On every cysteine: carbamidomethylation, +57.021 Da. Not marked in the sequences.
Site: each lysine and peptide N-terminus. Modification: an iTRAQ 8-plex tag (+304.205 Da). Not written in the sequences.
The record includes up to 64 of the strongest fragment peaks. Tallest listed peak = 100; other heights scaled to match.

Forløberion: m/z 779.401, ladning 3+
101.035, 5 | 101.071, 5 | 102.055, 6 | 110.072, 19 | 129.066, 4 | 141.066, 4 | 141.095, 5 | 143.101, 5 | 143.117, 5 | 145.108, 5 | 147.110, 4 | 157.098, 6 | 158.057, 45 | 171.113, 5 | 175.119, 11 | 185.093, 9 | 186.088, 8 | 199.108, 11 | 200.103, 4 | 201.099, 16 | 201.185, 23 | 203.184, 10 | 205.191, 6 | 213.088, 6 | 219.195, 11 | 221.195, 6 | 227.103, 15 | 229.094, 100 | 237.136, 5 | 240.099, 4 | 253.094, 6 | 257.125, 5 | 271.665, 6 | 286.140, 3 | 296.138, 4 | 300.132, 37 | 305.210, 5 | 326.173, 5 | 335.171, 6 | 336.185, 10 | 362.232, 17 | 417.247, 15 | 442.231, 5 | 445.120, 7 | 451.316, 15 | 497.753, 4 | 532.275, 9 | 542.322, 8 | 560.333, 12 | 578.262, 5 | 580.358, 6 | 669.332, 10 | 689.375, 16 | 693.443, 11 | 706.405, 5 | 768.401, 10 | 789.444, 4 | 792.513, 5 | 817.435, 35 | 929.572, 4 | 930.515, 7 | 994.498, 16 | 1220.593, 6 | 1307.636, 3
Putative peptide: GPTEQLVSPEPEVHDIER, probability 99%
Mods: only the fixed ones | Formula: C94[13C]7H162N27[15N]O35 | Calculated monoisotopic mass: 2335.1963 Da | Matched intensity: 34% | Cleavages seen: 13 of 17 | Protein match: Protein phosphatase 1A (Ppm1a, P20650) | Position in protein: 209-226
Annotation: 101.071 is imm(Q), 102.055 is imm(E), 110.072 is imm(H), 175.119 is y1, 305.210 is cleaved tag, 326.173 is internal PEV, 335.171 is y5++, 362.232 is b1, 417.247 is y3, 497.753 is y8++, 532.275 is y4, 542.322 is b3-H2O, 560.333 is b3, 578.262 is internal PEVHD, 669.332 is y5, 689.375 is b4, 768.401 is y6, 789.444 is a5, 817.435 is b5, 930.515 is b6, 994.498 is y8, 1220.593 is y10, 1307.636 is y11

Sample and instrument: Sample organism: Rattus rattus. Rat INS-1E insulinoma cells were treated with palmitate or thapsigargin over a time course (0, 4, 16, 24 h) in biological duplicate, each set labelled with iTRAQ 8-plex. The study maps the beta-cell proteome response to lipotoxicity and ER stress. Experimental condition: material: INS-1E insulinoma cells; strain: INS-1E. Protease: trypsin. Fragment spectra were generated by HCD and measured on LTQ Orbitrap Velos.